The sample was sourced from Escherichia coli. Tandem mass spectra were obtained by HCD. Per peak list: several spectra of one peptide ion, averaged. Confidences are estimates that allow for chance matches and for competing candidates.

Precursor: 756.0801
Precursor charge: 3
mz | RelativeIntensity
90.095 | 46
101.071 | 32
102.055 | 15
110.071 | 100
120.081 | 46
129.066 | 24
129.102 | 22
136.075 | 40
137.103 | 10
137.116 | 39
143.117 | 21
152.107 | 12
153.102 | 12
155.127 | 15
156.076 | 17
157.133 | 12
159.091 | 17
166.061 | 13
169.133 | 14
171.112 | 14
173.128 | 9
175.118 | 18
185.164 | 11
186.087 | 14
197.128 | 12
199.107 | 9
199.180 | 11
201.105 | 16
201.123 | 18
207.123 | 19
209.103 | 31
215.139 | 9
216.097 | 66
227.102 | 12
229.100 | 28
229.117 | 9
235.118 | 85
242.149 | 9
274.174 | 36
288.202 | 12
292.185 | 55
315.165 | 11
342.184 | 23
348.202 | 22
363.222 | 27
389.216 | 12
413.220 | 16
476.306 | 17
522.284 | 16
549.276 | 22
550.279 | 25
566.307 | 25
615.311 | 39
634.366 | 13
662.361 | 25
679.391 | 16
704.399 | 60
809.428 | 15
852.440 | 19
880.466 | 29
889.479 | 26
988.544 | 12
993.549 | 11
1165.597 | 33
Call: TNVPHIFAIGDIVGQPMLAHK(+8.01) [99%]
Intensity explained: 55% | Cleavages seen: 15 of 20 | Taxon: Escherichia coli | Stretches of unproven order: T1-N2, P4-H5, G10-D11, G14-Q15, P16-M17
Fragment ions: imm. Q = 101.071, imm. H = 110.071, imm. F = 120.081, y1-18 = 137.116, y1 = 155.127, b2 = 216.097, internal-AIG = 242.149, y2-18 = 274.174, y2 = 292.185, b3 = 315.165, internal-PML = 342.184, internal-PHI = 348.202, y3 = 363.222, internal-FAIG = 389.216, internal-PMLA = 413.220, y4 = 476.306, b5 = 549.276, internal-PMLAH = 550.279, internal-PHIFA = 566.307, a6 = 634.366, b6 = 662.361, internal-PHIFAI = 679.391, y6 = 704.399, b7 = 809.428, b8 = 880.466, y8 = 889.479, y9 = 988.544, b9 = 993.549, b11 = 1165.597